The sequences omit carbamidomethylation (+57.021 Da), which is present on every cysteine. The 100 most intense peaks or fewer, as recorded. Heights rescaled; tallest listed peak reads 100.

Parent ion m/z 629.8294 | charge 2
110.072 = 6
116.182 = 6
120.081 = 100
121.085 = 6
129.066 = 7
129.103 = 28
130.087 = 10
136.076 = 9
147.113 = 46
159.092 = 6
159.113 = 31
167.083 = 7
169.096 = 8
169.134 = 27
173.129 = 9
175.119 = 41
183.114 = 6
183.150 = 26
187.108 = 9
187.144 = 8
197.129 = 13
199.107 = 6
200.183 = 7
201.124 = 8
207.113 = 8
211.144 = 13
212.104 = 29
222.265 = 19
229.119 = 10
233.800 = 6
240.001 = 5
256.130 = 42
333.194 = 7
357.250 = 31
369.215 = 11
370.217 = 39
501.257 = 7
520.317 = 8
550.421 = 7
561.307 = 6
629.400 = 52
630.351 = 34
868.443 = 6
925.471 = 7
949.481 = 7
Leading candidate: VSFGNYAYPIK (confident)
Elemental formula: C61H87N13O16
Calculated mass: 1257.6394 Da
Precursor error: +3.9 ppm
Share of listed intensity explained: 38%
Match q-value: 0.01
Observed mass: 1257.644 Da
Order not fixed by the main ion series: V1-S2, N5-A7, P9-I10
Matched peaks:
| m/z | ion |
|---|---|
| 120.081 | imm. F |
| 121.085 | imm. F isotope |
| 129.103 | y1-H2O |
| 130.087 | y1-NH3 |
| 136.076 | imm. Y |
| 147.113 | y1 |
| 159.113 | a2 |
| 169.096 | b2-H2O |
| 187.108 | b2 |
| 357.250 | y3 |
| 520.317 | y4 |
| 868.443 | y7 |
| 925.471 | y8 |

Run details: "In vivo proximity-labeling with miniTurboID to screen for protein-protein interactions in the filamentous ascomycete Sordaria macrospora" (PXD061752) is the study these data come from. Sample origin: Sordaria macrospora. Sample details: material: mycelium, biotin affinity-enriched proteins; medium: Biomalt maize medium. Protease used: trypsin. Recorded on Q Exactive HF. Charge deconvolution was applied to those fragments whose charge was readable.